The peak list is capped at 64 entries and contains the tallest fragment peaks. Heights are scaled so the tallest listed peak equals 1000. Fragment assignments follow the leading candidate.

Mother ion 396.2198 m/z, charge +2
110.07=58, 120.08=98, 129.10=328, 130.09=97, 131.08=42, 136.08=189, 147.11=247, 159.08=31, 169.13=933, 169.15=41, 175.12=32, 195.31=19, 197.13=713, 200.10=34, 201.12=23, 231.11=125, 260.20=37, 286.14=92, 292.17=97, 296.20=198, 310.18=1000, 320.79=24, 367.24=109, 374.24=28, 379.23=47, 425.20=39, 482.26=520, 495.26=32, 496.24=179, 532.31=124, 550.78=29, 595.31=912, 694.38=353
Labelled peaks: y1 +K (147.11), y2 +Y (310.18), y3 +D (425.20), y4 +A (496.24), y5 +V (595.31), y6 +V (694.38), b2 +PV (197.13), b3 +V (296.20), b4 +A (367.24), b5 +D (482.26), y1-H2O (129.10), y1-NH3 (130.09), y2-H2O (292.17), a2 (169.13), int VAD (286.14), imm. Y (136.08)
Ranking:
* PVVADYK (confidence 0.99)
PTMs: none; Chemical formula: C37H58N8O11; Theoretical neutral mass: 790.4225 Da; Matched intensity: 88%; Measured neutral mass: 790.425 Da

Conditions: The specimen is from Homo sapiens. The fragmentation method was HCD.